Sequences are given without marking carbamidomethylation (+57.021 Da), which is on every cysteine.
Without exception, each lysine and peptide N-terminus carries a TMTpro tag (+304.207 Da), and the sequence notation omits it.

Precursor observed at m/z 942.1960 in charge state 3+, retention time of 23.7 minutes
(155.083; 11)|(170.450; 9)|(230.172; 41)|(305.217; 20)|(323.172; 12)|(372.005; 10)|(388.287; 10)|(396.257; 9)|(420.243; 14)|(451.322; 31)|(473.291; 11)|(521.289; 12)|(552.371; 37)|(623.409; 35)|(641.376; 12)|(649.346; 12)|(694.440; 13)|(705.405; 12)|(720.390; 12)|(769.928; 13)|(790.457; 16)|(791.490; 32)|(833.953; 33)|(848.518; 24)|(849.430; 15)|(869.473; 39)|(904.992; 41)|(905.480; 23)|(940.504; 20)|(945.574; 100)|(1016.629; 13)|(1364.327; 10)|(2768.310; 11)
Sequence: DTQAEKQEQAAAPGPAATK (confidence 99%)
Calculated mass: 2823.5548 Da
Intensity explained: 80%
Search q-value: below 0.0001
Protein's organism: Mus musculus
Residues the ladder does not order: none
Identified fragments: y7 (945.574), b11(2+) (904.992), b10(2+) (869.473), y2 (552.371), y3 (623.409), b9(2+) (833.953), y5 (791.490), y1 (451.322), y6 (848.518), b12(2+) (940.504), intact tag (305.217), b5 (849.430), b1 (420.243), b8(2+) (769.928), y4 (694.440), internal APGP (323.172), b7(2+) (705.405), b6(2+) (641.376), b4 (720.390), b2 (521.289), b3 (649.346), y7(2+) (473.291), internal PG (155.083), y5(2+) (396.257)

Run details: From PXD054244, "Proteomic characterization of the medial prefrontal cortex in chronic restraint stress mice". Sampled organism(s): Mus musculus. Recorded for this sample: material: medial prefrontal cortex. Digestion enzyme: trypsin. These spectra were measured on Orbitrap Fusion Lumos.